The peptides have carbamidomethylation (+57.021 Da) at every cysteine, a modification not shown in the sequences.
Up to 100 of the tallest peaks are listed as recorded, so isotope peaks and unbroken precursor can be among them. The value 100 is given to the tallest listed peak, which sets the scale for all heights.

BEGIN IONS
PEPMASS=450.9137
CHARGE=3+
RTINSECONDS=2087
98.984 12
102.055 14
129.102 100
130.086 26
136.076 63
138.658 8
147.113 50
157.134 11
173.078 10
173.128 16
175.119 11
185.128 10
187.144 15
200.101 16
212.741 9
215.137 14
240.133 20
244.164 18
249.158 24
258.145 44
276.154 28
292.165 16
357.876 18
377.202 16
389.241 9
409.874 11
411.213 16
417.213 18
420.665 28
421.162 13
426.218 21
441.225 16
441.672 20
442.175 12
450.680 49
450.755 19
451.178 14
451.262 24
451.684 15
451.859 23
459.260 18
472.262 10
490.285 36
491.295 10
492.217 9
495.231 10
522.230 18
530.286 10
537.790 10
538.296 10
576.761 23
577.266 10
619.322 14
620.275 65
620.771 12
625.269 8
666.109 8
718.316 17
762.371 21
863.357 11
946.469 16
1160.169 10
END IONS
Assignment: LYKENNVTIEK - very strong, 99%
Molecular formula: C60H99N15O20 | Monoisotopic mass: 1349.7191 Da | Matched intensity: 38% | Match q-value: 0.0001 | Protein match: Probable manganese-dependent inorganic pyrophosphatase (ppaC, A0ABM5M2X3) | Organism: Bacillus atrophaeus | Residues the ladder does not order: E4-N6
Fragment annotation: 102.055 E immonium, 129.102 y1-H2O, 130.086 y1-NH3, 136.076 Y immonium, 147.113 y1, 249.158 a2, 258.145 y2-H2O, 276.154 y2, 389.241 y3, 490.285 y4, 537.790 y9²⁺, 538.296 y9²⁺ 13C, 619.322 y10²⁺, 762.371 b6, 946.469 y8

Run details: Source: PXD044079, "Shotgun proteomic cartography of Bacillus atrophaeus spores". Species: Bacillus atrophaeus ATCC 9372. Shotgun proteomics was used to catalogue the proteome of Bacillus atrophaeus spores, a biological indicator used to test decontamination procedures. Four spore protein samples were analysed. Conditions of this sample: strain: ATCC 9372; material: spores; extract: SDS-PAGE single band, trypsin digest. The peptides result from digestion with trypsin. Instrument for these spectra: Q Exactive HF.